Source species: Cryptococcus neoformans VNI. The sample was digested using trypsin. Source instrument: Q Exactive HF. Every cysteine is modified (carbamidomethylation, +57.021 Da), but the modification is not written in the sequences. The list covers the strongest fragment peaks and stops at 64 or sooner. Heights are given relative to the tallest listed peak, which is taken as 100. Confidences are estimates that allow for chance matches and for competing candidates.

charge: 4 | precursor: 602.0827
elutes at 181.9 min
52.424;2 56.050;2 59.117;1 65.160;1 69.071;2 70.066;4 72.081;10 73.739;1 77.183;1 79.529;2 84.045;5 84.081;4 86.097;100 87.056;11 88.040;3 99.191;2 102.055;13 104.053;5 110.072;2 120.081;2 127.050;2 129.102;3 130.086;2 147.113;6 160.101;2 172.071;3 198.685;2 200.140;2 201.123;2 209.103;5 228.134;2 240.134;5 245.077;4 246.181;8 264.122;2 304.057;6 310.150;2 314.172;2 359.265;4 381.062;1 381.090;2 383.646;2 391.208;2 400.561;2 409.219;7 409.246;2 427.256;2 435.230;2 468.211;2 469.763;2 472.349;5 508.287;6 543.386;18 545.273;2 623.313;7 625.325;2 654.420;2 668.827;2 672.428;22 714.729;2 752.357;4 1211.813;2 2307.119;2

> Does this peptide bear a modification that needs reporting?
No, none to report.

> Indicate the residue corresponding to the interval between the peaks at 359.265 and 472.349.
The interval measures 113.084 and matches leucine or isoleucine (L/I), residue mass 113.084.

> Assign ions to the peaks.
ion	m/z
y1	147.113
y2	246.181
y3	359.265
y4	472.349
y5	543.386
y6	672.428
b2	209.103
b3	310.150
b4	409.219
b5	508.287
b6	623.313
b7	752.357
b12^2	668.827
y1-H2O	129.102
y1-NH3	130.086
y6-H2O	654.420
b4-H2O	391.208
internal-GN	172.071
internal-NI-CO	200.140
internal-TV	201.123
internal-NI	228.134
internal-DE	245.077
internal-VVD	314.172
internal-IEAL	427.256
P immonium	70.066
V immonium	72.081
E-H2O immonium	84.045
K-NH3 immonium	84.081
L/I immonium	86.097
N immonium	87.056
D immonium	88.040
E immonium	102.055
M immonium	104.053
H immonium	110.072

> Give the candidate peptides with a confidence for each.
{"HATVVDEPIKDMLGNIEALLVK": "near certain"}